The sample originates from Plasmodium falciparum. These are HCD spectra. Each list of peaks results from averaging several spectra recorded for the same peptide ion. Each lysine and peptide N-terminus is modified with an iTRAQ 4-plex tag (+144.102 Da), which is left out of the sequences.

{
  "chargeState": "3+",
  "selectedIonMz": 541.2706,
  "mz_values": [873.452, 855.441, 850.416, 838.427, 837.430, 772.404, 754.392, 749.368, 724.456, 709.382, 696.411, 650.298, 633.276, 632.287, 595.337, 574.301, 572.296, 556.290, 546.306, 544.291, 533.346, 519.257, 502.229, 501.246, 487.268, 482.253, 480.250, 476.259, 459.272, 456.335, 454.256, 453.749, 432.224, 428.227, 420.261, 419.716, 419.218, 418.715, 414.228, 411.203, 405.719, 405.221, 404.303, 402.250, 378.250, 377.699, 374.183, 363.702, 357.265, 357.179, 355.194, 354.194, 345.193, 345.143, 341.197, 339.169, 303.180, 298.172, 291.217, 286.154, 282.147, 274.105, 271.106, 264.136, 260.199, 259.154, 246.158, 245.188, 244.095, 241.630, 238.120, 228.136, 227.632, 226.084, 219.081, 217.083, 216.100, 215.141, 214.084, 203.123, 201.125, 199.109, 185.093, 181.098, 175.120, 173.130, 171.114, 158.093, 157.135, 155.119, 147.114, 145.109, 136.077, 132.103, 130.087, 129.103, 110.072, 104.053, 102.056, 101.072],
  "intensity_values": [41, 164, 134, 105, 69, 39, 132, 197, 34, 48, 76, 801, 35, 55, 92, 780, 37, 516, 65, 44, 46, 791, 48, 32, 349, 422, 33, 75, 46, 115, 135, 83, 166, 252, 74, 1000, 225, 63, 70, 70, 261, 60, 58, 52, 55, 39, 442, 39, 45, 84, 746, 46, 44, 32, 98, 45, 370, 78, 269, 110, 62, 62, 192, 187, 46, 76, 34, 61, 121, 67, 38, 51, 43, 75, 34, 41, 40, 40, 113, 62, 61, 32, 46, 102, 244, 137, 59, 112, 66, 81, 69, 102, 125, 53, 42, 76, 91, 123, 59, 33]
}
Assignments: 650.298 y(6), 519.257 y(5), 574.301 b(4), 556.290 b(4)-H2O, 374.183 b(2), 303.180 y(3), 487.268 b(3), 175.120 y(1), 749.368 y(7), 432.224 y(4), 855.441 b(7)-H2O, 173.130 internal LS-CO, 850.416 y(8), 754.392 b(6)-H2O, 104.053 imm. M, 158.093 y(1)-NH3, 286.154 y(3)-NH3, 145.109 whole tag, 181.098 internal PT-H2O, 259.154 b(1), 546.306 a(4), 274.105 internal SEG, 201.125 internal LS, 102.056 imm. E, 171.114 internal PT-CO, 632.287 y(6)-H2O, 502.229 y(5)-NH3, 459.272 a(3), 185.093 internal SP, 217.083 internal SE, 873.452 b(7), 772.404 b(6), 633.276 y(6)-NH3, 246.158 y(2), 219.081 internal MS, 199.109 internal PT, 501.246 y(5)-H2O, 345.143 internal SEGA
Candidate peptides:
* NDLSPTTVMSEGAR (prob. 0.99)
Mods: only the fixed ones
Theoretical neutral mass: 1620.7899 Da
Matched intensity: 49%
Stretches of unproven order: P5-T6